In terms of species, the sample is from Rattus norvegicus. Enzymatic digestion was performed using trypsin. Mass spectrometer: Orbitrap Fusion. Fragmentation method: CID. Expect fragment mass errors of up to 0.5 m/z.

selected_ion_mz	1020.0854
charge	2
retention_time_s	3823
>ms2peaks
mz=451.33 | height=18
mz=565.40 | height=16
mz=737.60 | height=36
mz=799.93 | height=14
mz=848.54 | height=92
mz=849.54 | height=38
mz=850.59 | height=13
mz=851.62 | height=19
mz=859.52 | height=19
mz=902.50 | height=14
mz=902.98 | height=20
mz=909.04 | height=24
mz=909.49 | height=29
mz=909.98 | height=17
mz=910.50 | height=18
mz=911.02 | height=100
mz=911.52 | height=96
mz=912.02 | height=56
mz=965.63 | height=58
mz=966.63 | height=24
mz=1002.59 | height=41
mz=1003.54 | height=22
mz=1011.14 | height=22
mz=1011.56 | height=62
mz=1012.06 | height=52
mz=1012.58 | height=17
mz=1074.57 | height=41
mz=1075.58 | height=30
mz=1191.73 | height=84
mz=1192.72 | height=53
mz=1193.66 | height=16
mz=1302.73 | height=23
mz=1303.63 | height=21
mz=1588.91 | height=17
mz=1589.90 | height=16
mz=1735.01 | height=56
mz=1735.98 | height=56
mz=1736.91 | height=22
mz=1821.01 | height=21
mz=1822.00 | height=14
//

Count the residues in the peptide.
9 residues.

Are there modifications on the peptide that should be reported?
Yes, the peptide carries an iTRAQ 8-plex tag on the N-terminus, an iTRAQ 8-plex tag on K1 and an iTRAQ 8-plex tag on K9.

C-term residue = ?
Lysine, K.

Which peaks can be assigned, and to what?
y1 451.33; y2 565.40; y4 848.54; y6 1074.57; y8 1302.73; b1 737.60; b2 851.62; b3 965.63; b5 1191.73; b8 1588.91; parent-H2O++ 1011.56; parent-NH3++ 1012.06; y4 isotope 849.54; b3 isotope 966.63; y6 isotope 1075.58; b5 isotope 1192.72; y8 isotope 1303.63; b8 isotope 1589.90

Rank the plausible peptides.
(+304.21)-K(+304.21)NNPEPWNK(+304.21)
Estimated confidence: 99%

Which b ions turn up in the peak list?
b1, b2, b3, b5 and b8.

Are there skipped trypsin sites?
1, namely after K1.

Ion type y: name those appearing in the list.
y1, y2, y4, y6 and y8.

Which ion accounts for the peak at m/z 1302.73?
The peak at m/z 1302.73 is y8: the last 8 residues (NNPEPWNK), charge 1+.